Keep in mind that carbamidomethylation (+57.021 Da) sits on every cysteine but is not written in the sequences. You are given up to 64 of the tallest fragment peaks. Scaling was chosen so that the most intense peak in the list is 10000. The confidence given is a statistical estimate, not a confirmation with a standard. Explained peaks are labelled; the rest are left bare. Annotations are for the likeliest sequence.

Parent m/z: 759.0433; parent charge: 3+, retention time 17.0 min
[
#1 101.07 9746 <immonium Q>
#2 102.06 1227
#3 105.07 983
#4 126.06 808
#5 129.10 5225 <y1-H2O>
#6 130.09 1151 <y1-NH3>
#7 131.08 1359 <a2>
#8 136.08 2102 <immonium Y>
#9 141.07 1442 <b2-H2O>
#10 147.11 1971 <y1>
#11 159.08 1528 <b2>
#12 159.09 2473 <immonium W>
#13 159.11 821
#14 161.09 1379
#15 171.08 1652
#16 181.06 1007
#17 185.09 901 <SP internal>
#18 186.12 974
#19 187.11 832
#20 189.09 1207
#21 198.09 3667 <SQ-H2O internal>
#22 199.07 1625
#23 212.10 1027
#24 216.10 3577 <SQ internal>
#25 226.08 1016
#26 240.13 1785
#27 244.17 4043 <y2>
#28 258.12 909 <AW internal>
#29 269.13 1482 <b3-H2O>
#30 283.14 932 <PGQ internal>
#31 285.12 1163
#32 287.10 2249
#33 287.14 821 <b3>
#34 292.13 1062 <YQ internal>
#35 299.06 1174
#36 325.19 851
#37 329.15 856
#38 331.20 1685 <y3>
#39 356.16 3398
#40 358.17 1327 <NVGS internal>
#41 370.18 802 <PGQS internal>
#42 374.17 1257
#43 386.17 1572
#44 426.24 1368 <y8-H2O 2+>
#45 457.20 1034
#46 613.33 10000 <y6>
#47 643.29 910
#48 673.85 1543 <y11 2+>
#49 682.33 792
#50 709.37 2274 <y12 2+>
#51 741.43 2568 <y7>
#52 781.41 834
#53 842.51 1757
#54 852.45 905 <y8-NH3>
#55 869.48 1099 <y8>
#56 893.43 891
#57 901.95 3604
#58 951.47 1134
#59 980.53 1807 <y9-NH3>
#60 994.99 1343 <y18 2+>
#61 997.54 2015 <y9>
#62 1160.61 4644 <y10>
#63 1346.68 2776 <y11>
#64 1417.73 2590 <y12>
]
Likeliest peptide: ASQNVGSDVAWYQQKPGQSPK
Estimated probability: 0.99
Close rivals: n/a
Intensity explained: 68%; Bonds covered: 12 of 20; Precursor neutral mass: 2274.108 Da

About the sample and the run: The protease here was trypsin. Peptides were fragmented with HCD and the spectra were recorded on Q Exactive HF.